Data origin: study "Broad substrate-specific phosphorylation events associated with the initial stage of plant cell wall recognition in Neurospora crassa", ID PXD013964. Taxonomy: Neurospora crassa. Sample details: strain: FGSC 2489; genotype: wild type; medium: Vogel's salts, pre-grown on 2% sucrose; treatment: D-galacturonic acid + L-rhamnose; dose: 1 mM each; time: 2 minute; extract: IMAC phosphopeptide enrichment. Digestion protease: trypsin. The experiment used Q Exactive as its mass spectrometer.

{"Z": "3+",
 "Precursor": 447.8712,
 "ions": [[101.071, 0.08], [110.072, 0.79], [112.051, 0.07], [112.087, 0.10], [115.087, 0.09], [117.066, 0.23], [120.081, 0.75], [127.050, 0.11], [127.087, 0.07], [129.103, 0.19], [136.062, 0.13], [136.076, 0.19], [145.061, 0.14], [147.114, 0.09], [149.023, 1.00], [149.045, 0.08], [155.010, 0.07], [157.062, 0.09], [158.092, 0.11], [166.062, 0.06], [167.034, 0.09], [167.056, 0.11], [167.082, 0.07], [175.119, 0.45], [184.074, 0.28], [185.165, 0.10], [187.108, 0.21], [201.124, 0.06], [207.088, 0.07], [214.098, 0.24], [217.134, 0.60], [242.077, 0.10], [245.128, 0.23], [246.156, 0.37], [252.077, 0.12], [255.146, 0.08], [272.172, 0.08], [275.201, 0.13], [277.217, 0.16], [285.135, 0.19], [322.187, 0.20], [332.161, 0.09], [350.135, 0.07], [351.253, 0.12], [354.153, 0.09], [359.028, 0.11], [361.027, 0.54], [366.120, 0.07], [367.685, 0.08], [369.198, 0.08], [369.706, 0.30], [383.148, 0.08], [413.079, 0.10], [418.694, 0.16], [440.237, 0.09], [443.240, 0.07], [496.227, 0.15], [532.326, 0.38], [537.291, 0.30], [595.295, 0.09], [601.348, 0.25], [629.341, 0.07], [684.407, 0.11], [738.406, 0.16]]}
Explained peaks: {"y1": 175.12, "y2": 322.19, "y4": 532.33, "y6^2": 418.69, "b2": 145.06, "y1-NH3": 158.09, "y5-H3PO4": 601.35, "y6-H3PO4": 738.41, "y6-H3PO4^2": 369.71, "y7-H3PO4^2": 443.24, "b2-H2O": 127.05, "b3-H2O": 242.08, "a2": 117.07, "imm. H": 110.07, "imm. R-NH3": 112.09, "imm. F": 120.08}
Ranked matches: {"GSDVFHS[Phospho]PIFR": "99%"}
PTMs: phosphorylation on S7 | Elemental formula: C58H85N16O19P | Monoisotopic mass: 1340.5915 Da | Intensity explained: 36% | Bonds covered: 5 of 10 | Protein: Sterol 3-beta-glucosyltransferase (apg-12, Q7S1I0) | Organism: Neurospora crassa | Residues the ladder does not order: G1-S2, D3-F5, H6-S7, P8-I9